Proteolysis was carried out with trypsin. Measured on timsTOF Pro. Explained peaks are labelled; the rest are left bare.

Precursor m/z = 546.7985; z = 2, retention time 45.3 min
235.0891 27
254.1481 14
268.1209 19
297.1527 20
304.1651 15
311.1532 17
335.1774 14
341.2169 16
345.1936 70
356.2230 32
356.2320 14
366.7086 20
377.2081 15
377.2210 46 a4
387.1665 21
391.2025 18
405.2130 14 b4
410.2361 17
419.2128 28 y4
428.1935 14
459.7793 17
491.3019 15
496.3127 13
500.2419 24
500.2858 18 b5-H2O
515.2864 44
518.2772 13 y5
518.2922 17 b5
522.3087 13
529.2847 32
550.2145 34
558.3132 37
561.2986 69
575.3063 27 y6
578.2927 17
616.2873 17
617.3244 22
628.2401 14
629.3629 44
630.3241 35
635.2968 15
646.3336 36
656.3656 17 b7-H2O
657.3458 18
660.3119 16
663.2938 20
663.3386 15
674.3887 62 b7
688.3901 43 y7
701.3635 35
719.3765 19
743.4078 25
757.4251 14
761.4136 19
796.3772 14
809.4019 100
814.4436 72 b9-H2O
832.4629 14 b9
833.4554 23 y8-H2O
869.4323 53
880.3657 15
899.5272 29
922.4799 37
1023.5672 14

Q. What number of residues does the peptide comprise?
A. 11 residues long.

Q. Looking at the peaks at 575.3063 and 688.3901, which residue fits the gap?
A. Difference 113.0838, in line with leucine or isoleucine (L/I) (residue mass 113.0841).

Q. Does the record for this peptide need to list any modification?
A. No modifications to list.

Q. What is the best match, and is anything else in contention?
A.
- AIGYLGVGTIE - confident